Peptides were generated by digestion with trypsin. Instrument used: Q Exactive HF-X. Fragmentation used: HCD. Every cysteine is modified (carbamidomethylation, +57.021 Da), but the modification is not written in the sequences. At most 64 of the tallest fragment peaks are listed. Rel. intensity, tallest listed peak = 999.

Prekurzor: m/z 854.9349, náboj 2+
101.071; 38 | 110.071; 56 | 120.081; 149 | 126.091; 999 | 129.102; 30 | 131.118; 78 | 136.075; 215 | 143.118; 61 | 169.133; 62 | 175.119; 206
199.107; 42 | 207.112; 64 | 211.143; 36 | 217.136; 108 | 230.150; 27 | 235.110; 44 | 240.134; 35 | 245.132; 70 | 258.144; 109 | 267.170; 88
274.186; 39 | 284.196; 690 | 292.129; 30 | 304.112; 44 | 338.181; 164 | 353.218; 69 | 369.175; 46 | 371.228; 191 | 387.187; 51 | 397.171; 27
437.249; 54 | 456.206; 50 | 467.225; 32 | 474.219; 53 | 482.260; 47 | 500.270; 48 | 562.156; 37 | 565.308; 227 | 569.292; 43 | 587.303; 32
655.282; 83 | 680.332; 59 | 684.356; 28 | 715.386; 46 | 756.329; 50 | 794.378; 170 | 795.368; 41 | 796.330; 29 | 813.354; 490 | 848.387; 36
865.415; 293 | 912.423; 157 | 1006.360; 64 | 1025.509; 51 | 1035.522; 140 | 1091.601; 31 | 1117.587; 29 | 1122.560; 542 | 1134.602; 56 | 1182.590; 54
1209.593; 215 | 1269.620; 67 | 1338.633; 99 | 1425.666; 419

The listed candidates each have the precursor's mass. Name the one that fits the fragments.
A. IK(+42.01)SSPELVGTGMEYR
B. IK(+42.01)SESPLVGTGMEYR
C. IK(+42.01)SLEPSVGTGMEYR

B

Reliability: secure, 99%
Peak identities: imm K(ac)-NH3 126.091; imm Y 136.075; imm K(ac) 143.118; y1 175.119; internal PL 211.143; internal K(+42.01)S-CO 230.150; internal K(+42.01)S-H2O 240.134; internal K(+42.01)S 258.144; b2-NH3 267.170; b2 284.196; internal SES 304.112; y2 338.181; b3-H2O 353.218; internal K(+42.01)SE-H2O 369.175; b3 371.228; internal K(+42.01)SE 387.187; y3 467.225; internal K(+42.01)SES 474.219; b4-H2O 482.260; b4 500.270; b5-H2O 569.292; b5 587.303; y5 655.282; b6 684.356; y6 756.329; y7-NH3 796.330; y7 813.354; y8 912.423; y9 1025.509; y10 1122.560; y11 1209.593; y12 1338.633; y13 1425.666